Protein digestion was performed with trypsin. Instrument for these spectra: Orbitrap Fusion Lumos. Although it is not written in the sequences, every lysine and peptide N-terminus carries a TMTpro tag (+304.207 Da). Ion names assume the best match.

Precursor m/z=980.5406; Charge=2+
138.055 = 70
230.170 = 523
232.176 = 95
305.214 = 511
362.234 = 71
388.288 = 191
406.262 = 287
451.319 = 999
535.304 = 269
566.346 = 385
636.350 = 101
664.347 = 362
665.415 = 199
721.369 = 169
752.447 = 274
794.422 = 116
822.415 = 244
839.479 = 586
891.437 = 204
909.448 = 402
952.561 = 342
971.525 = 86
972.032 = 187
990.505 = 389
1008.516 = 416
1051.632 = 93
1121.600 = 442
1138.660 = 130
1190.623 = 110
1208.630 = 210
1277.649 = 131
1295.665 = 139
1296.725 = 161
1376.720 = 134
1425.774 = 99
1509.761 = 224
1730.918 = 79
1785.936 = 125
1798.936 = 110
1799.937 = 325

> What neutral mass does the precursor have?
Multiplying (m/z − 1.00728) by 2 gives a neutral mass of 1959.067 Da.

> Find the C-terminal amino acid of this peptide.
K, lysine.

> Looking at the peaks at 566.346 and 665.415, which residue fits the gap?
Observed difference: 99.069. Matching residue: valine (V). Residue mass: 99.068.

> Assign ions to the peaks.
y1 (451.32) | y2 (566.35) | y3 (665.42) | y4 (752.45) | y5 (839.48) | y6 (952.56) | y7 (1051.63) | y8 (1138.66) | y10 (1296.73) | y11 (1425.77) | b1 (406.26) | b2 (535.30) | b3 (664.35) | b4 (721.37) | b5 (822.42) | b6 (909.45) | b7 (1008.52) | b8 (1121.60) | b9 (1208.63) | b10 (1295.67) | b12 (1509.76) | b6-H2O (891.44) | b7-H2O (990.51) | b9-H2O (1190.62) | b10-H2O (1277.65) | b11-H2O (1376.72) | a3 (636.35) | a5 (794.42) | prec-H2O^2 (971.53) | prec-NH3^2 (972.03) | cleaved tag (305.21)

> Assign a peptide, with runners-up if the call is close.
TEEGTSVLSSVDK
Match confidence: 99%

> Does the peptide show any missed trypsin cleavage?
There are none.

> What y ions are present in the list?
y1, y2, y3, y4, y5, y6, y7, y8, y10 and y11.

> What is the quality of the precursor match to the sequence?
The deviation from the calculated m/z of 980.5401 is +0.5 ppm.

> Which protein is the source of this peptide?
Islet cell autoantigen 1 (Ica1, P97411), residues 315 to 327.